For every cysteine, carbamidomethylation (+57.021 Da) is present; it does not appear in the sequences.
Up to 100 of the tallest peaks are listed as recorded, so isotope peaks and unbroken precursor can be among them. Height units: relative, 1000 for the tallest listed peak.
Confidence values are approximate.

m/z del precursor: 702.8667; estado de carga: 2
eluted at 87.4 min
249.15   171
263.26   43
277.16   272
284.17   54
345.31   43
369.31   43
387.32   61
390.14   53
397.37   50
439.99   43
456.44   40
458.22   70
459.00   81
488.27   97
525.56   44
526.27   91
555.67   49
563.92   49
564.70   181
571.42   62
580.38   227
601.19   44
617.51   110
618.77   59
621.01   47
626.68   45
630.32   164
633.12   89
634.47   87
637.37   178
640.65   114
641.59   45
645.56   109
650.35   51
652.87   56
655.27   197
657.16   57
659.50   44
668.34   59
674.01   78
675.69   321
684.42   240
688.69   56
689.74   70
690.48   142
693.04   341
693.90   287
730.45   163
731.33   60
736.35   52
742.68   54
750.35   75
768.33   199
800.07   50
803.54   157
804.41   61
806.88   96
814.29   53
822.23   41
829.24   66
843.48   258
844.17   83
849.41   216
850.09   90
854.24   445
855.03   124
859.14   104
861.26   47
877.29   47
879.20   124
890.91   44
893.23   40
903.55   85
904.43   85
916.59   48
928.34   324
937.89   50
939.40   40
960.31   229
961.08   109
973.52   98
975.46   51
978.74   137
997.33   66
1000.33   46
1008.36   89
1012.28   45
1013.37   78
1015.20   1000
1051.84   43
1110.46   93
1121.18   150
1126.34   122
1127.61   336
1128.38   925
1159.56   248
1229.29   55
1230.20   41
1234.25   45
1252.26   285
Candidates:
1. IYLSCLEELMK[Label:13C(6)]: 0.99
PTMs: a heavy SILAC label on K11
Molecular formula: C56[13C]6H103N13O19S2
Theoretical neutral mass: 1403.7136 Da
Explained intensity: 32%
Bonds covered: 8 of 10
Protein: Pachytene checkpoint protein 2 homolog (Trip13, Q3UA06)
Species: Mus musculus
Observed mass: 1403.719 Da
Order not fixed by the main ion series: I1-Y2, M10-K11
Assignments:
- a2, 249.15
- b2, 277.16
- y2, 284.17
- b3, 390.14
- b4-H2O, 459.00
- y4, 526.27
- y9^2, 564.70
- y5, 655.27
- y6, 768.33
- b7-H2O, 861.26
- b7, 879.20
- y7, 928.34
- y8-H2O, 997.33
- b8, 1008.36
- y8, 1015.20
- y9-H2O, 1110.46
- y9, 1128.38

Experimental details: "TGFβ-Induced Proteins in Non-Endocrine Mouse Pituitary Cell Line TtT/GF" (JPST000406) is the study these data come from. Sample species: Mus musculus. Conditions of this sample: strain: TtT/GF; material: cultured cells; silac mix: vehicle (light) and SB431542 TGFβ receptor I inhibitor (heavy); fraction: fraction 4. enzyme=trypsin. The instrument in this experiment was LTQ Orbitrap. Expect fragment mass errors of up to 0.5 m/z.